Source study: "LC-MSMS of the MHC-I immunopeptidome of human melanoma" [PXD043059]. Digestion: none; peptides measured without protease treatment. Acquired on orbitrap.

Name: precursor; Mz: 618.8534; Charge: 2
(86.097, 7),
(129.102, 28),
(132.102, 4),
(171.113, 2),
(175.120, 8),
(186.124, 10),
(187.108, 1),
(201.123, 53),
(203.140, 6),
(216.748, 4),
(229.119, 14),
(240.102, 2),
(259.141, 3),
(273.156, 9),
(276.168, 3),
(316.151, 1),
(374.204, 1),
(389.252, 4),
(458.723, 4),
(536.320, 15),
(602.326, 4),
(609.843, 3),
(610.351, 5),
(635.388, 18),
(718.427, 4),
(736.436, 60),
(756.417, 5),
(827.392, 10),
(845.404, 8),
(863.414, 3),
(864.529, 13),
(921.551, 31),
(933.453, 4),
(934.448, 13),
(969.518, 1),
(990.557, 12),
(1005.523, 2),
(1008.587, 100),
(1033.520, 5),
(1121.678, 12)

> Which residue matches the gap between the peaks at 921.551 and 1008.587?
Subtraction gives 87.036, which matches the residue mass of serine (S) (87.032).

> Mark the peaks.
175.12 y(1)+ +R | 276.17 y(2)+ +T | 389.25 y(3)+ +I | 536.32 y(4)+ +F | 635.39 y(5)+ +V | 736.44 y(6)+ +T | 864.53 y(7)+ +K | 921.55 y(8)+ +G | 1008.59 y(9)+ +S | 1121.68 y(10)+ +I | 229.12 b(2)+ +DI | 316.15 b(3)+ +S | 259.14 y(2)-NH3+ | 718.43 y(6)-H2O+ | 201.12 a(2)+ | 609.84 precursor-H2O++ | 186.12 internal GK | 273.16 internal SGK | 374.20 internal SGKT | 86.10 Imm-L/I | 610.35 precursor-H2O++ isotope

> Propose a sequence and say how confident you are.
DISGKTVFITR [0.99]

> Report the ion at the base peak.
m/z 1008.587 = y(9)+; the last 9 residues (SGKTVFITR), charge 1+.

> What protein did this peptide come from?
Coiled-coil and C2 domain-containing protein 2A (CC2D2A, Q9P2K1), residues 1292 to 1302.

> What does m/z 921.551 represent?
m/z 921.551 corresponds to y(8)+, i.e. the last 8 residues (GKTVFITR), charge 1+.

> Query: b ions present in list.
b2 and b3.